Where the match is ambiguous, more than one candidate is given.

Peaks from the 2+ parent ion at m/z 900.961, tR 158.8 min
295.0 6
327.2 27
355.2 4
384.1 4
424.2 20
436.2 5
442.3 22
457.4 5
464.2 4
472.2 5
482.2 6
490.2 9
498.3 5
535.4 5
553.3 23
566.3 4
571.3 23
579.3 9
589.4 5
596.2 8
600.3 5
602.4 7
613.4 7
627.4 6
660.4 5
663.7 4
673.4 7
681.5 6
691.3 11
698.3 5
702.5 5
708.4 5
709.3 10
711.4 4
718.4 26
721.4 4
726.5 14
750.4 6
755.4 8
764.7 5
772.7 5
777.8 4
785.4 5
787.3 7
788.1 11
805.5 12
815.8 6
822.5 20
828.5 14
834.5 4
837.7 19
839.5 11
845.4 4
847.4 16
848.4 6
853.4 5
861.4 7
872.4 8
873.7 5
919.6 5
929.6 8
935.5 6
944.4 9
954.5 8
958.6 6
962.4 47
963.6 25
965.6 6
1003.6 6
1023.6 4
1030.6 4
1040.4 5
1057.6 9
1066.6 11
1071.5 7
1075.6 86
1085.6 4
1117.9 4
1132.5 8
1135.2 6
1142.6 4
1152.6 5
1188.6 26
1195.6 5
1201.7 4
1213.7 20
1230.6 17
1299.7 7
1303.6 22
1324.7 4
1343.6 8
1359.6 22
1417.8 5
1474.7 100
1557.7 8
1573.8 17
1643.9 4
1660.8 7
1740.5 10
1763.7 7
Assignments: 1474.7 = y13+ | 1075.6 = y9+ | 962.4 = y8+ | 327.2 = b3+ | 718.4 = y6+ | 1188.6 = y10+ | 553.3 = y5-H2O+ | 571.3 = y5+ | 1359.6 = b12+ | 1303.6 = y11+ | 442.3 = y4+ | 424.2 = y4-H2O+ | 822.5 = b8-NH3+ | 1573.8 = y14+ | 1230.6 = b11+ | 847.4 = y7+ | 726.5 = b7+ | 1066.6 = b10-NH3+ | 839.5 = b8+ | 709.3 = b7-NH3+ | 944.4 = y8-H2O+ | 1057.6 = y9-H2O+ | 596.2 = b6-NH3+ | 954.5 = b9+ | 1557.7 = b14+ | 848.4 = y7+ 13C | 498.3 = b5+ | 708.4 = b7-H2O+ | 698.3 = a7+ | 1417.8 = y12+ | 384.1 = b4+
Proposed sequence: NLVGNDIIDEFEPTPK [very high]
Formula: C80H125N19O28
Intensity explained: 58%
Bond coverage: 12 of 15
Measured neutral mass: 1799.907 Da
Residues the ladder does not order: N1-L2, P13-T14, P15-K16

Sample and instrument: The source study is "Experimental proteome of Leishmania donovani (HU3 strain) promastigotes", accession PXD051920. Organism: Leishmania donovani. Conditions of this sample: strain: HU3; material: promastigote cells; time: mid-logarithmic growth phase; medium: RPMI with 10% fetal bovine serum and hemin. The proteins were cleaved with trypsin. The spectra were recorded on LTQ Orbitrap Velos. The fragment scans are low resolution (about ±0.5 m/z).